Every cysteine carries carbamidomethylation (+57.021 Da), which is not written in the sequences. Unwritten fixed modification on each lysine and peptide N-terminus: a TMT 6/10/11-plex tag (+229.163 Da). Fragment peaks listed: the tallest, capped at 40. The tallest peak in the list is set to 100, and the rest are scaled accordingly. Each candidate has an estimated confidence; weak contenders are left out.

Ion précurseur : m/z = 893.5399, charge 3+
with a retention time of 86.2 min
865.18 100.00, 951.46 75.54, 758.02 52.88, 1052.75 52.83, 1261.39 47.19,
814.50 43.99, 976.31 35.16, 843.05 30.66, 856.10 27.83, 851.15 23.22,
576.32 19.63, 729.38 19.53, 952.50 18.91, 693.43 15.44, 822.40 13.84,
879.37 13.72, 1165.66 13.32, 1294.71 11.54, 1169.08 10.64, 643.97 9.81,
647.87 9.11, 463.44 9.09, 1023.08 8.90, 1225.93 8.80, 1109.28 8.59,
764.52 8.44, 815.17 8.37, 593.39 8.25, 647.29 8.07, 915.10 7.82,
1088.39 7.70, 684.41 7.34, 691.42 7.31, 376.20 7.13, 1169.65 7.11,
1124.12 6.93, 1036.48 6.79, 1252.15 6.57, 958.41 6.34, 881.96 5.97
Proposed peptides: {"VKAPVIVQFSN(deam)GGASFIAGK": 0.90, "VKAPVIVQ(deam)FSNGGASFIAGK": 0.05}
The site of the modification is ambiguous.
Modifications: deamidation on N11 | Precursor mass error: +7.6 ppm | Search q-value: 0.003 | Species: Escherichia coli | Measured neutral mass: 2677.598 Da
Explained peaks (best match): y1 = 376.20, y10^2+ = 576.32, b8^2+ = 647.87, y12-H2O^2+ = 684.41, y12^2+ = 693.43, a3 = 729.38, y5 or b10^2+ = 764.52, b11^2+ = 822.40, b13^2+ = 879.37, b15^2+ = 958.41, b16-NH3^2+ or b16-H2O^2+ = 1023.08, y9 = 1036.48, b17^2+ = 1088.39, b18^2+ = 1124.12, b7 = 1165.66

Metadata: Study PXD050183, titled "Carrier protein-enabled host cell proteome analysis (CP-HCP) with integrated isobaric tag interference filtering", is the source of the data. The origin of the sample is Escherichia coli. Sample conditions: strain: DH5-alpha; material: cell lysate digest; medium: LB broth. Digestion protease: trypsin. The mass spectrometer used was Orbitrap Fusion, with CID as the fragmentation method. Fragment m/z values are accurate only to about 0.5.